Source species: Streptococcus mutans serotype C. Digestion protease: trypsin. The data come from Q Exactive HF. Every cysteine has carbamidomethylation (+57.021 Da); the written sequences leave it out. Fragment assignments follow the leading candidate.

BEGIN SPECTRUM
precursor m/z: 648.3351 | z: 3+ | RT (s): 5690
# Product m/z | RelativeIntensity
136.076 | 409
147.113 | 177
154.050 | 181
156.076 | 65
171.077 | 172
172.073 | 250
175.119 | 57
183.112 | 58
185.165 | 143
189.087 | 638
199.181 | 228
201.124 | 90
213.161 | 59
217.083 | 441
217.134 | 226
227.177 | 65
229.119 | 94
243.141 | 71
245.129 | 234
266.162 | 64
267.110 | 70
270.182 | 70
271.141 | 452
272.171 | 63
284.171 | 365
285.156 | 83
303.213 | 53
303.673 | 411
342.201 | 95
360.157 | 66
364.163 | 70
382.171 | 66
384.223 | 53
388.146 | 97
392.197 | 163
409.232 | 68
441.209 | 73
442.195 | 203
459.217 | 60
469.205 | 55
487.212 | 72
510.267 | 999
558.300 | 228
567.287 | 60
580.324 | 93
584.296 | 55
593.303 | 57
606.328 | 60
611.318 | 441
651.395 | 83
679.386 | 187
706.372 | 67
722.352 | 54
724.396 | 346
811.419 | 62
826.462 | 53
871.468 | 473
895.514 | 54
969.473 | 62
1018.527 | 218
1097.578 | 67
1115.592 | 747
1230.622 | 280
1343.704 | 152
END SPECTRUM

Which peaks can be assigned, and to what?
- y1, 147.113
- internal-NG, 172.073
- internal-VI-CO, 185.165
- a2, 189.087
- internal-II-CO, 199.181
- internal-ID-CO, 201.124
- internal-VI, 213.161
- b2, 217.083
- internal-PF-CO, 217.134
- internal-II, 227.177
- internal-ID, 229.119
- internal-PF, 245.129
- y2-H2O, 266.162
- internal-EH, 267.110
- internal-GVI, 270.182
- internal-NGV, 271.141
- y2, 284.171
- internal-IID, 342.201
- internal-DPF, 360.157
- internal-PEH, 364.163
- internal-NGVI, 384.223
- b4, 388.146
- internal-PFF, 392.197
- a5, 459.217
- b5-H2O, 469.205
- b5, 487.212
- y4, 510.267
- y9++, 558.300
- y5-H2O, 593.303
- internal-PFFLT, 606.328
- y5, 611.318
- y6, 724.396
- y7, 871.468
- y8, 1018.527
- y9-H2O, 1097.578
- y9, 1115.592
- y10, 1230.622
- y11, 1343.704

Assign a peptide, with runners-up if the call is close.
{"SENGVIIDPFFLTPEHK": "99%"}

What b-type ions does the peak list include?
b2, b4 and b5.

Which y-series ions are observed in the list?
y1, y2, y4, y5, y6, y7, y8, y9, y10 and y11.